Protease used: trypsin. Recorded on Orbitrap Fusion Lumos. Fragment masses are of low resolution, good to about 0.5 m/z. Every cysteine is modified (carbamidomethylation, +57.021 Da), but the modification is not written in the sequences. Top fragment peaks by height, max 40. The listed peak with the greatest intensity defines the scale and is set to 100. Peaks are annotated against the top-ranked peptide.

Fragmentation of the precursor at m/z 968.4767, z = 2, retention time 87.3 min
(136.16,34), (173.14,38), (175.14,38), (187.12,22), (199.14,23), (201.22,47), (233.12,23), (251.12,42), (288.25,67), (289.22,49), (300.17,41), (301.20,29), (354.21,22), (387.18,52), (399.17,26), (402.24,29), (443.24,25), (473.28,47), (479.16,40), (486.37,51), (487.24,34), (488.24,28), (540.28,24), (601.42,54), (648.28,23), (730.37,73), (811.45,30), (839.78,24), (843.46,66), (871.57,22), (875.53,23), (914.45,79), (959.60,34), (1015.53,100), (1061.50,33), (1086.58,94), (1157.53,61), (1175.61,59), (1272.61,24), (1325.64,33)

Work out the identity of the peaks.
175.14 [y1+], 233.12 [b2-H2O+], 251.12 [b2+], 402.24 [y3+], 473.28 [y4+], 479.16 [b4+], 601.42 [y5+], 730.37 [y6+], 843.46 [y7+], 914.45 [y8+], 959.60 [parent-H2O++], 1015.53 [y9+], 1086.58 [y10+], 1157.53 [y11+], 1272.61 [y12+]

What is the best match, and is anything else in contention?
YSLDANDAATAIEQAINR (99%)

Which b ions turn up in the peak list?
b2 and b4.

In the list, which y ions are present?
y1, y3, y4, y5, y6, y7, y8, y9, y10, y11 and y12.

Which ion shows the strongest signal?
m/z 1015.53 represents y9+, namely the last 9 residues (TAIEQAINR), charge 1+.